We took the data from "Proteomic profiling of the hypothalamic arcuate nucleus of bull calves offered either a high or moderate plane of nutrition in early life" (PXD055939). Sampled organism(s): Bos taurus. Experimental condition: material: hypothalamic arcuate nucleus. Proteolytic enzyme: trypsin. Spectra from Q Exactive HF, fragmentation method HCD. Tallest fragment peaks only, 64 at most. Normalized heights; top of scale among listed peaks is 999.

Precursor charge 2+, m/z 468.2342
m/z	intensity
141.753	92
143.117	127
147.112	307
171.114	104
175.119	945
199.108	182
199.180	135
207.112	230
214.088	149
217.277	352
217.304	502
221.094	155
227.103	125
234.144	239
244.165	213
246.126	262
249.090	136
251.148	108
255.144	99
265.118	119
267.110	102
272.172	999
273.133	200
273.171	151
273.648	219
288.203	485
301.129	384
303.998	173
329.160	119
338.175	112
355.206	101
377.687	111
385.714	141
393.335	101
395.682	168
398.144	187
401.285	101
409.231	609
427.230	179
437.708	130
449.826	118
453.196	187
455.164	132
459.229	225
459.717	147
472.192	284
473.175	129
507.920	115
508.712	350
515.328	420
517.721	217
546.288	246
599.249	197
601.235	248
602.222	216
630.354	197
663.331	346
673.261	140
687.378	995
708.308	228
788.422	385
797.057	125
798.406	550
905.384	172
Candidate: M(ox)TGDNIIR (almost certain, 99%)
PTMs: oxidation on M1; Chemical formula: C37H66N12O14S; Calculated monoisotopic mass: 934.4542 Da; Error: -0.4 ppm; Species: Bos taurus; Residues whose order the peaks leave open: none
Peak labels: 175.119 is y(1), 288.203 is y(2), 401.285 is y(3), 515.328 is y(4), 630.354 is y(5), 687.378 is y(6), 788.422 is y(7), 249.090 is b(2), 385.714 is y(7)-H2O(2+), 221.094 is a(2), 459.229 is parent-H2O(2+), 459.717 is parent-NH3(2+)
Further peaks fit a co-eluting peptide: HYNGEAYEDDEHHPR/4 at m/z 467.95, with 272.172 is y(2), 301.129 is b(2), 409.231 is y(3), 472.192 is b(4), 546.288 is y(4), 601.235 is b(5), 905.384 is y(7)